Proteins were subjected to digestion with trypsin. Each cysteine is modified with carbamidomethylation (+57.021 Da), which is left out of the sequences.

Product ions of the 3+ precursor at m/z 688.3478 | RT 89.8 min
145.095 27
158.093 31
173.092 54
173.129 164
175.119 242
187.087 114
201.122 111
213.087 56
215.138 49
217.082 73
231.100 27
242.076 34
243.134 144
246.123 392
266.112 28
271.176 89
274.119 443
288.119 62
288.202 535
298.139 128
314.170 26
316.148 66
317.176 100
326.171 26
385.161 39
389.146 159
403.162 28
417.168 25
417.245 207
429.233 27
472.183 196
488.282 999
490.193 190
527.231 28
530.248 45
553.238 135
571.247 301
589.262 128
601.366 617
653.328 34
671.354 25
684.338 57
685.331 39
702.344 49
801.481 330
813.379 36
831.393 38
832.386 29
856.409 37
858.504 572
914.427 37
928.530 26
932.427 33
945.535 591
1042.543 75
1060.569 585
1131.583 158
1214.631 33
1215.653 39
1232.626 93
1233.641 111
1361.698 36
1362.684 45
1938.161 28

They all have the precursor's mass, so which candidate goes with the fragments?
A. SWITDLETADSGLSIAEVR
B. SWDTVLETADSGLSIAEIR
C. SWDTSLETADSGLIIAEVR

Option B. Looking at matched b and y ions, we get 2 for A, 17 for B and 4 for C.

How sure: near certain
Marked peaks: 145.095: internal TA-28, 158.093: y1-17, 173.092: internal TA, 173.129: internal TV-28, 175.119: y1, 201.122: internal TV, 213.087: internal ET-18, 215.138: internal LE-28, 217.082: internal DT, 231.100: internal ET, 243.134: internal LE, 246.123: a2, 271.176: y2-17, 274.119: b2, 288.119: internal TAD, 288.202: y2, 298.139: internal DTV-18, 314.170: internal IAE, 316.148: internal DTV, 389.146: b3, 403.162: internal WDT, 417.245: y3, 429.233: internal DTVL, 472.183: b4-18, 488.282: y4, 490.193: b4, 571.247: b5-18, 589.262: b5, 601.366: y5, 684.338: b6-18, 702.344: b6, 801.481: y7, 813.379: b7-18, 831.393: b7, 858.504: y8, 914.427: b8-18, 932.427: b8, 945.535: y9, 1042.543: y10-18, 1060.569: y10, 1214.631: y12-18, 1361.698: y13